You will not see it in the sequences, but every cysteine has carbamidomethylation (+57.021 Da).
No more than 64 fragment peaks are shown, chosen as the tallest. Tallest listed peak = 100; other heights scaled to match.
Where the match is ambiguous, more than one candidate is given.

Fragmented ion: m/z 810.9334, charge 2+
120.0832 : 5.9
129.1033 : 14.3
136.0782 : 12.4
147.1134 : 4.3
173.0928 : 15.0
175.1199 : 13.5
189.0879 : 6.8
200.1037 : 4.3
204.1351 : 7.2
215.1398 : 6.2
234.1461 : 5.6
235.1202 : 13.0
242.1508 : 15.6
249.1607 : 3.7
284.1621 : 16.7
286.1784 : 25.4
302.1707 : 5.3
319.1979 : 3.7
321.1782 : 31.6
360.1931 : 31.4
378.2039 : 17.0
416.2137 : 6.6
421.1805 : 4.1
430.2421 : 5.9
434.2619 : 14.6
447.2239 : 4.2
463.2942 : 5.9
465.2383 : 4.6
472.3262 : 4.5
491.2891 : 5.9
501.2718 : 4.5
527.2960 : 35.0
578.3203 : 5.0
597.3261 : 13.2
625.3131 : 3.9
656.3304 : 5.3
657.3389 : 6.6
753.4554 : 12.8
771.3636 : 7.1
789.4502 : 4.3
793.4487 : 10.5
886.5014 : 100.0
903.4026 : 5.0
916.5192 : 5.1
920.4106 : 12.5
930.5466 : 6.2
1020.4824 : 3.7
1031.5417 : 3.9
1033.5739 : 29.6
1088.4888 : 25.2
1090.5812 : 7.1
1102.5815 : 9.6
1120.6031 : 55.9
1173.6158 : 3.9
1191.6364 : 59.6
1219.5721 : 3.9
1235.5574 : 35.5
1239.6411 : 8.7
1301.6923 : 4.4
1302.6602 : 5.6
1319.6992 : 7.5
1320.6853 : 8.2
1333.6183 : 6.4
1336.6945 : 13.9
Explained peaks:
175.12  y1 +R
472.33  y4 +VVV
789.45  y7 +STE
886.50  y8 +P
1033.57  y9 +F
1120.60  y10 +S
1191.64  y11 +A
1319.70  y12 +Q
189.09  b2 +ST
302.17  b3 +L
501.27  b5 +QA
1301.69  y12-H2O
284.16  b3-H2O
200.10  QA internal
215.14  TL internal
242.15  LQ internal
120.08  imm F
Putative peptide: STLQASFPSTEVVVR - 99%
Theoretical neutral mass: 1619.8519 Da
Mass error: +0.2 ppm
Share of listed intensity explained: 41%
Bond coverage: 9 of 14
Protein's organism: Streptomyces rimosus
Order not fixed by the main ion series: S1-T2, S9-E11

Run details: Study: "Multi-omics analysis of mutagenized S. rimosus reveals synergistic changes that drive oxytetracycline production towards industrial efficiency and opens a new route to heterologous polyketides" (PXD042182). Sample organism: Streptomyces rimosus subsp. rimosus. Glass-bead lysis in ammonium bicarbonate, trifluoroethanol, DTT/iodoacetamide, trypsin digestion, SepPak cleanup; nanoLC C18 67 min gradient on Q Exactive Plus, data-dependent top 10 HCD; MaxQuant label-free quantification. Recorded for this sample: material: cells. Proteins were subjected to digestion with trypsin. Note that fragments of known charge are reported as if singly charged.